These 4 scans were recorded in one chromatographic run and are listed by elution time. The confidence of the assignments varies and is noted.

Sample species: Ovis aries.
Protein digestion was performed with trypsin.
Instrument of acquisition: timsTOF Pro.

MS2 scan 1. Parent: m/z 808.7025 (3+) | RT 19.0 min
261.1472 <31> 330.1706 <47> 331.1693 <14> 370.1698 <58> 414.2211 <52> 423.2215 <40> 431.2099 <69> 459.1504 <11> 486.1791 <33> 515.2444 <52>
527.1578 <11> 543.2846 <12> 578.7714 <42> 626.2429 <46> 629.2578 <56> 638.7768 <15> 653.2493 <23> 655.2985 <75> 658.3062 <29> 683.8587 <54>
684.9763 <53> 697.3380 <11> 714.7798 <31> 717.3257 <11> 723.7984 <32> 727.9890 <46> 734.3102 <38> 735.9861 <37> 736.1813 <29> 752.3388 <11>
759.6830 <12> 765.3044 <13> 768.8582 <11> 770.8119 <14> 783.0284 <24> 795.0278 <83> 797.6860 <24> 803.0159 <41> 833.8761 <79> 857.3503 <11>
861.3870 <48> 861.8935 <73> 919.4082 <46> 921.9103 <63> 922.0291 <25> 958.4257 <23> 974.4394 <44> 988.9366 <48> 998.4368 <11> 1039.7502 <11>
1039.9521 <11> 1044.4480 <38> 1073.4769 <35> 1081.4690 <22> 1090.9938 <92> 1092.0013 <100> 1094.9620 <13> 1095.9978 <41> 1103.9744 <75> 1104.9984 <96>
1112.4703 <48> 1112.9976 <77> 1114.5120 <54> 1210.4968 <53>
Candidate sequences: {"TVETR(cit)DGQVINETSQHHDDLE": "60%", "TVETRDGQVIN(deam)ETSQHHDDLE": "20%", "TVETRDGQ(deam)VINETSQHHDDLE": "5%"}
Assigned peaks (best match):
  261.1472 y2
  765.3044 y6
  1081.4690 y9
  1210.4968 y10
  768.8582 y13++
  861.3870 y15++
  1112.4703 y19++
  330.1706 b3
  431.2099 b4
  988.9366 y17-NH3++
  1103.9744 y19-NH3++
  1073.4769 b19-H2O++
  803.0159 prec-NH3+++
  861.8935 y15++ iso1

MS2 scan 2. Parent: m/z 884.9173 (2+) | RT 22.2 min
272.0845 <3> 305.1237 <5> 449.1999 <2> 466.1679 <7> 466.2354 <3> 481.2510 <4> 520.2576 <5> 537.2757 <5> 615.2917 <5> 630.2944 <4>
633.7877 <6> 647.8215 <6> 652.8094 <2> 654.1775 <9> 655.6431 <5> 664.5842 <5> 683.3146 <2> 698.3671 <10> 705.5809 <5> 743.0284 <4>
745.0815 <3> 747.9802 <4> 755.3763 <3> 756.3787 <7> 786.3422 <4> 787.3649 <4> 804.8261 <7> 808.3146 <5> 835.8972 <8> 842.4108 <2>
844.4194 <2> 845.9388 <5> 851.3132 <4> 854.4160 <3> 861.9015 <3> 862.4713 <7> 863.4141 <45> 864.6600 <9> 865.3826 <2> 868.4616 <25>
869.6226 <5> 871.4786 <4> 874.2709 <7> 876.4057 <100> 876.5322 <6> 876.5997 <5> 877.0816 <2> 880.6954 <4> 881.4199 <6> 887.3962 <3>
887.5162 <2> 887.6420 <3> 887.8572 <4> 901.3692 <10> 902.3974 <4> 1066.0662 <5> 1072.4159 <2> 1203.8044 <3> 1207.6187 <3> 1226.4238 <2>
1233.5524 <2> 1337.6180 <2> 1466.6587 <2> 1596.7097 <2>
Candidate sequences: {"(carb)-SNEQRQDIAFAYQR": "70%"}
Assigned peaks:
  466.2354 y3
  537.2757 y4
  755.3763 y6
  868.4616 y7
  786.3422 b6
  901.3692 b7
  1466.6587 b12
  876.4057 prec-NH3++

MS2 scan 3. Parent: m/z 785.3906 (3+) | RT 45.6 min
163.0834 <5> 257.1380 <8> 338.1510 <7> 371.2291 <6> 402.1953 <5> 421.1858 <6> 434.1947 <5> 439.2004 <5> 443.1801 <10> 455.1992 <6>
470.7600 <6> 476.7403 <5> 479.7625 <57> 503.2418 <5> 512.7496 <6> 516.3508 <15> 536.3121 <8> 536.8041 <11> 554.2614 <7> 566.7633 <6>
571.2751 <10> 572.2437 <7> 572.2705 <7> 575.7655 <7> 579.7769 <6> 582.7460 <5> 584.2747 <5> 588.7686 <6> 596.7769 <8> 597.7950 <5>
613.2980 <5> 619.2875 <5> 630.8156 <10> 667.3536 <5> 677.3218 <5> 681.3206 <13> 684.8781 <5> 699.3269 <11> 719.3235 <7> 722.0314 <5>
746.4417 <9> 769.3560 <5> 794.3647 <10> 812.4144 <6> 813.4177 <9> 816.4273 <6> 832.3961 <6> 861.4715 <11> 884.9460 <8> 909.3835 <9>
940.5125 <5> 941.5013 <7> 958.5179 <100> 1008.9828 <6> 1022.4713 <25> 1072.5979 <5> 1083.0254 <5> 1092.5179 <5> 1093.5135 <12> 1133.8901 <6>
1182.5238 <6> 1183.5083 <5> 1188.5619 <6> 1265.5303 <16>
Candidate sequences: {"(carb)-FFTFHADIC(cam)TLPDTEKQIK": "75%"}
Assigned peaks:
  516.3508 y4
  746.4417 y6
  861.4715 y7
  958.5179 y8
  479.7625 y8++
  536.3121 y9++
  816.4273 y14++
  884.9460 y15++
  722.0314 y18+++
  338.1510 b2
  439.2004 b3
  794.3647 b6
  909.3835 b7
  455.1992 b7++
  1022.4713 b8
  1182.5238 b9
  371.2291 y3-NH3
  940.5125 y8-H2O
  941.5013 y8-NH3
  470.7600 y8-H2O++
  421.1858 b3-H2O
  582.7460 b9-H2O++
  1265.5303 b10-H2O
  163.0834 a1
  443.1801 internal-PDTE
  571.2751 internal-PDTEK

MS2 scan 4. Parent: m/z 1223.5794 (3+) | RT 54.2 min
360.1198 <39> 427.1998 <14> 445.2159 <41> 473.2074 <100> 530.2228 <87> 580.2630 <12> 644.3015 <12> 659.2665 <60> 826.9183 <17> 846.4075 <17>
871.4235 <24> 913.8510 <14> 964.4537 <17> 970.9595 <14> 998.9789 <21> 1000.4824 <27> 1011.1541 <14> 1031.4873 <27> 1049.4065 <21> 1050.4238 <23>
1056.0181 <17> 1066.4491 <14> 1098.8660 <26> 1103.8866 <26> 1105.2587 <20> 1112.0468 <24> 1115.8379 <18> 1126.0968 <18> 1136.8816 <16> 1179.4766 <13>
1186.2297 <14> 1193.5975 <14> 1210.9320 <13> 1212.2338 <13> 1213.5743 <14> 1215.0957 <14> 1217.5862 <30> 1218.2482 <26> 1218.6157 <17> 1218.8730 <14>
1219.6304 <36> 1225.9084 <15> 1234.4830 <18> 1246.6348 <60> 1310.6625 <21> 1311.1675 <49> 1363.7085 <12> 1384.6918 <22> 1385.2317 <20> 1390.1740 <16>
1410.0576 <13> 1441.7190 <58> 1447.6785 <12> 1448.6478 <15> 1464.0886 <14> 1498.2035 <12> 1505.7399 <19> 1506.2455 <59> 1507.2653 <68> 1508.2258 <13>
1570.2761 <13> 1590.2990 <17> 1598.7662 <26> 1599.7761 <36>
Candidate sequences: {"FN(-nh3)DLGEENFQGLVLIAFSQYLQQC(cam)PFDEHVK": "40%"}
Assigned peaks:
  871.4235 y7
  580.2630 y9++
  644.3015 y10++
  846.4075 y13++
  998.9789 y16++
  1112.0468 y18++
  1246.6348 y21++
  1310.6625 y22++
  1505.7399 y25++
  1570.2761 y26++
  1598.7662 y27++
  360.1198 b3
  473.2074 b4
  530.2228 b5
  659.2665 b6
  1049.4065 b9
  1234.4830 b11
  1217.5862 prec-H2O+++
  1311.1675 y22++ iso1
  1506.2455 y25++ iso1